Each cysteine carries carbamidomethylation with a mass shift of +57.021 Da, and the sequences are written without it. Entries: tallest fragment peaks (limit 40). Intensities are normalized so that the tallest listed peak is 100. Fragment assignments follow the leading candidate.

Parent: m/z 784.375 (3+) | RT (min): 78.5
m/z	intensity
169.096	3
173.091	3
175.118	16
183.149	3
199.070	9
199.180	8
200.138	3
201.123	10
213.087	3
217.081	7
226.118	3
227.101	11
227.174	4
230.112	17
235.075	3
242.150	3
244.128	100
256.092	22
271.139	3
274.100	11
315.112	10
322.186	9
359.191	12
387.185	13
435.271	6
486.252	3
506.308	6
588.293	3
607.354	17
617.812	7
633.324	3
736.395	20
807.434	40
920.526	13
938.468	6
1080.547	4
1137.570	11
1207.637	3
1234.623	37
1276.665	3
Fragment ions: 175.12: y1 +R | 322.19: y2 +F | 435.27: y3 +L | 506.31: y4 +A | 607.35: y5 +T | 736.40: y6 +E | 807.43: y7 +A | 920.53: y8 +I | 1080.55: y9 +C | 1137.57: y10 +G | 1234.62: y11 +P | 617.81: y11^2+ | 217.08: b2 +DT | 274.10: b3 +G | 387.19: b4 +I | 486.25: b5 +V | 633.32: b6 +F | 199.07: b2-H2O | 256.09: b3-H2O | 359.19: a4 | 173.09: internal TA | 235.08: internal SM(ox) | 315.11: internal PGC
Proposed peptides: {"DTGIVFSSM(ox)YPGCIAETALFR": "very high"}
Formula: C104H159N25O33S2 | Calculated mass: 2350.0974 Da | Intensity explained: 60% | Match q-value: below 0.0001 | Organism: Phaeodactylum tricornutum

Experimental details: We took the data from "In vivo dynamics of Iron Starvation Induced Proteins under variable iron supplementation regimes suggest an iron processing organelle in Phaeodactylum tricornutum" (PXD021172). Sample: Phaeodactylum tricornutum. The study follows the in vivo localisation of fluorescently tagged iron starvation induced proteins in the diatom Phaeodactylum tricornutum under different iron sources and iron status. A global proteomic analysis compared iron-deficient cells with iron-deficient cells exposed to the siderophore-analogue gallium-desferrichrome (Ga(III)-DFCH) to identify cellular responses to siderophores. The sample: material: cells. The enzyme used for digestion was trypsin. Instrument = Q Exactive Plus.